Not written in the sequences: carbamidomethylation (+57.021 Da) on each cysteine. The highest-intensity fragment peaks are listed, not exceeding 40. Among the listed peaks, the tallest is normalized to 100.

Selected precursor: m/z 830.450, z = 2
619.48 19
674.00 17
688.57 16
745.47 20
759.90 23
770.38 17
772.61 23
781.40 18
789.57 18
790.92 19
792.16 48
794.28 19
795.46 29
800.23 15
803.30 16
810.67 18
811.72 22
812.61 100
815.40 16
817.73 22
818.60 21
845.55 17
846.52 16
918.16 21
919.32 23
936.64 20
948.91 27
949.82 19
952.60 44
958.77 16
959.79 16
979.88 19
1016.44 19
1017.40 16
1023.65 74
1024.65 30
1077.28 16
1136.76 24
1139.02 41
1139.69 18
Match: AGAGGPLLAYEALMGLR
Confidence: 90%
Could also be: none
Modified residues: none | Elemental formula: C74H122N20O21S | Calculated mass: 1658.8814 Da | Share of listed intensity explained: 23% | Cleavages seen: 5 of 16 | From protein: Uncharacterized protein (CHLRE_01g022500v5, A8HPY0) | Protein positions: 196-212 | Measured neutral mass: 1658.885 Da
Labelled peaks: 619.48 is b8-18, 674.00 is y12^2, 789.57 is y7, 952.60 is y8, 1023.65 is y9, 1024.65 is y9 isotope, 1136.76 is y10

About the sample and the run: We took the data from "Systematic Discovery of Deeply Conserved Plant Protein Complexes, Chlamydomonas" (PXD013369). This one is from Chlamydomonas reinhardtii. Sample details: run type: fraction series; strain: UTEX 2337 (cell wall-less); material: whole cells; extract: nuclear extract (CelLytic PN kit); method: size exclusion fractionation (BioSep-SEC-s4000), Orbitrap Fusion; fraction: 27. Proteins were digested with trypsin. Expect fragment mass errors of up to 0.5 m/z.